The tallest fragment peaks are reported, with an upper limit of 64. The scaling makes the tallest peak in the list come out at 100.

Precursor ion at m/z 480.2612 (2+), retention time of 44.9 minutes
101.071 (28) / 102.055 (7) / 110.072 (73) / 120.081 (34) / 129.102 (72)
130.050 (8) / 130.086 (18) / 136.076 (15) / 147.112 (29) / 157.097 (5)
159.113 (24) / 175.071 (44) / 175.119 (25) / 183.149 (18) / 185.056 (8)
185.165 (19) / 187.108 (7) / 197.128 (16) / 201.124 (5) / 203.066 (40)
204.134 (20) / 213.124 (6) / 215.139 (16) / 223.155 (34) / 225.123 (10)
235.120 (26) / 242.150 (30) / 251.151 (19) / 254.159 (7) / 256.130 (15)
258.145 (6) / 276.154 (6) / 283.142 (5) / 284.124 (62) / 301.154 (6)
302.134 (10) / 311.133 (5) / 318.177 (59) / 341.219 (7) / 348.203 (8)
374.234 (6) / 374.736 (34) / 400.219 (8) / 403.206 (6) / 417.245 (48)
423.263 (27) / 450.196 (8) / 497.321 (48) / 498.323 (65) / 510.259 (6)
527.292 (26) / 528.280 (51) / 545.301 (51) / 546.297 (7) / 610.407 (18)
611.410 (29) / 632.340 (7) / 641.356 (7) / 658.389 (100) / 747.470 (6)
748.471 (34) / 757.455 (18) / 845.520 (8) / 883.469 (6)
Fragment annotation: y1 +K (147.112) | y2 +G (204.134) | y3 +N (318.177) | y4 +V (417.245) | y5 +Q (545.301) | y6 +L (658.389) | y7 +V (757.455) | b2 +DS (203.066) | b3 +V (302.134) | y1-H2O (129.102) | y1-NH3 (130.086) | y2-NH3 (187.108) | y4-NH3 (400.219) | y5-NH3 (528.280) | y6-NH3 (641.356) | b2-H2O (185.056) | b3-H2O (284.124) | a2 (175.071) | internal VLQ (341.219) | imm(Q) (101.071)
Proposed peptides:
1. DSVLQVNGK	very high, 99%
Elemental formula: C40H70N12O15 | Mass error: -0.5 ppm | Share of listed intensity explained: 46% | Backbone bonds with an ion: 7 of 8 | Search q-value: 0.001 | Order not fixed by the main ion series: D1-S2

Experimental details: Proteolysis: trypsin. Spectra were acquired on Q Exactive.